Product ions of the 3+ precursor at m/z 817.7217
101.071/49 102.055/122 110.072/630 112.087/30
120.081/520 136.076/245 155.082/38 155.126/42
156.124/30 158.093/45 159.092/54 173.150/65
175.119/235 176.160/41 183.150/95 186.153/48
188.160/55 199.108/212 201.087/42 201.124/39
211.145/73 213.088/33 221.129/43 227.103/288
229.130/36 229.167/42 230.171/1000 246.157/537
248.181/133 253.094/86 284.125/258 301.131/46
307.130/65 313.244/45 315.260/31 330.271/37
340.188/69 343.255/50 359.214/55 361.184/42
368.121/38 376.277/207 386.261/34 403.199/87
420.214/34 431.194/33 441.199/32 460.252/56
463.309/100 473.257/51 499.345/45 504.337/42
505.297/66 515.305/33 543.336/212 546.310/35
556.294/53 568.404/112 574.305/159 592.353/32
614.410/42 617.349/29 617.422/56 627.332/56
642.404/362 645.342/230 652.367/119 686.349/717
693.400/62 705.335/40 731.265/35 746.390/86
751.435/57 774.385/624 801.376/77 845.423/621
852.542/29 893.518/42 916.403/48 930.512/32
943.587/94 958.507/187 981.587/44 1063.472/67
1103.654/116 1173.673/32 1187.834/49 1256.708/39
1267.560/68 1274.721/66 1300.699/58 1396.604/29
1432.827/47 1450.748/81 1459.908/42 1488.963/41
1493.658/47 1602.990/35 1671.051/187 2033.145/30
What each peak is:
imm E	102.055
imm R-NH3	112.087
imm F	120.081
y1-NH3	158.093
y1	175.119
y2-NH3	229.130
tag ion	230.171
y2	246.157
int. PEG	284.125
int. LPE	340.188
b1	359.214
y3	361.184
int. PEGF	431.194
int. DPEV	441.199
y4	460.252
b2	473.257
a3	546.310
b3-H2O	556.294
b3	574.305
a4	617.349
b4-H2O	627.332
b4	645.342
y6	686.349
a5	746.390
b5	774.385
y7	801.376
b6	845.423
y8	916.403
a7	930.512
b7	958.507
y9	1063.472
y11	1267.560
y12	1396.604
y13	1493.658
Leading candidate: [TMT6plex]-ENTAEALPEGFFDDPEVDAR (99%)
Modified residues: a TMT 6/10/11-plex tag on the N-terminus
Chemical formula: C104[13C]4H160N25[15N]O39
Theoretical neutral mass: 2450.1441 Da
Error: -0.3 ppm
Taxon: Homo sapiens
Neutral mass: 2450.143 Da
Order not fixed by the main ion series: G10-F11, P15-E16

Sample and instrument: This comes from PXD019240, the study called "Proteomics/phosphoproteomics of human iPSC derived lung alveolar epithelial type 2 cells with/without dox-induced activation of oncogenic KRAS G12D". The sample is from Homo sapiens. Enzyme used for proteolysis: trypsin. Measurements were performed with Q Exactive HF-X as the instrument. Note that fragments of known charge are reported as if singly charged.